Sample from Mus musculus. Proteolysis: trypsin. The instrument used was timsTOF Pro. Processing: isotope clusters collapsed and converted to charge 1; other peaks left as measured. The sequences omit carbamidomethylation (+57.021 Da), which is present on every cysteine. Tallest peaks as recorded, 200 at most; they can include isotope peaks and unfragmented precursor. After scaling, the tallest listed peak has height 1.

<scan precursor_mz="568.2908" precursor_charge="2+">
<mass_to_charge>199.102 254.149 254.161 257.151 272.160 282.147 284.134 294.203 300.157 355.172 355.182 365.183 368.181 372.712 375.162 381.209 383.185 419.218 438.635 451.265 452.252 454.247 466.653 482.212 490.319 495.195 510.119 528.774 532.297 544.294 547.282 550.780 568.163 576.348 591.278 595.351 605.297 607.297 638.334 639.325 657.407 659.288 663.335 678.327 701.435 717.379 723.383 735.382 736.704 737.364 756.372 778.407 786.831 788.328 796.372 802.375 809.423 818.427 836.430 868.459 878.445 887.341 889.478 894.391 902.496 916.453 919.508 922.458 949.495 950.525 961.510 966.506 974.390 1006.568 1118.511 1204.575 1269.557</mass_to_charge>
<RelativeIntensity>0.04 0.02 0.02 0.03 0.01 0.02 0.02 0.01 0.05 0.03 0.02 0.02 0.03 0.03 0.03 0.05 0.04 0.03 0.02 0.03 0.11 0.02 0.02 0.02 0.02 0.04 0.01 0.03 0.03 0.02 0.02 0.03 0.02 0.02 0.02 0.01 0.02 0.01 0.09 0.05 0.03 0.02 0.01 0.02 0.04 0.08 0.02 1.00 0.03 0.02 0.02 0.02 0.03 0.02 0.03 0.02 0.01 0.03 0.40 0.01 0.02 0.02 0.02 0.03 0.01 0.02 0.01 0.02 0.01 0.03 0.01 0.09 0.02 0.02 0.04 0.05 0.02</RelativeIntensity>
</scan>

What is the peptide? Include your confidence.
EGITPWASFK
Match probability: 99%
Alternatives: none close

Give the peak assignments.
{"272.160": "a3", "282.147": "b3-H2O", "300.157": "b3", "381.209": "y3", "383.185": "b4-H2O", "452.252": "y4", "638.334": "y5", "717.379": "y6-H2O", "735.382": "y6", "737.364": "b7-H2O", "818.427": "y7-H2O", "836.430": "y7"}